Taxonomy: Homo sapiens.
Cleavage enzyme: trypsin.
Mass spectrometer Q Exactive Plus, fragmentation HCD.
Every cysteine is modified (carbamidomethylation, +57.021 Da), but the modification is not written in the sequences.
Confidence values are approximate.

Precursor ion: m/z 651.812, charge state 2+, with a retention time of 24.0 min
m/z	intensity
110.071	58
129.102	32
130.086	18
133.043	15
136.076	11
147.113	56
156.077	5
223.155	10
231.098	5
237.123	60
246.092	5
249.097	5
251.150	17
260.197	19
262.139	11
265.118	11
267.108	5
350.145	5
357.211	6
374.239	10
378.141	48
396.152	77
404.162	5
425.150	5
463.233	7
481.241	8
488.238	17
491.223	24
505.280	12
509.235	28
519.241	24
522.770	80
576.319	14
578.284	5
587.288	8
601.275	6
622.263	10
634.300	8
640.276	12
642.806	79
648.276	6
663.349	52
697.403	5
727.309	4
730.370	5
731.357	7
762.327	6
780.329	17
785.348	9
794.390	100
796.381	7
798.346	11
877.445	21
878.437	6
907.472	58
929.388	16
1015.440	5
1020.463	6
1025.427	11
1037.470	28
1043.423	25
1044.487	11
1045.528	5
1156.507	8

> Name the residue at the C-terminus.
Lysine, written K.

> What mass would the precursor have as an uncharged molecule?
Using (m/z − 1.00728) × 2, the mass is 1301.609 Da.

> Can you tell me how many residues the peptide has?
It has 11 residues.

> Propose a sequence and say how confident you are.
EEHLMSAMNIK
Confidence: 99%
Close rivals: none

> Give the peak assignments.
y1+ (147.113), y2+ (260.197), y3+ (374.239), y4+ (505.280), y5+ (576.319), y6+ (663.349), y7+ (794.390), y8+ (907.472), y9++ (522.770), y10++ (587.288), b3+ (396.152), b4+ (509.235), b5+ (640.276), b6+ (727.309), b7+ (798.346), b8+ (929.388), b9+ (1043.423), b10+ (1156.507), y1-H2O+ (129.102), y1-NH3+ (130.086), y3-NH3+ (357.211), y10-H2O++ (578.284), b3-H2O+ (378.141), b4-H2O+ (491.223), b5-H2O+ (622.263), b7-H2O+ (780.329), b9-H2O+ (1025.427), a2+ (231.098), a4+ (481.241), a9+ (1015.440), parent-H2O++ (642.806), int HL-CO (223.155), int MN (246.092), int EH-H2O (249.097), int HL (251.150), int EH (267.108), int SAMN (404.162), imm(H) (110.071)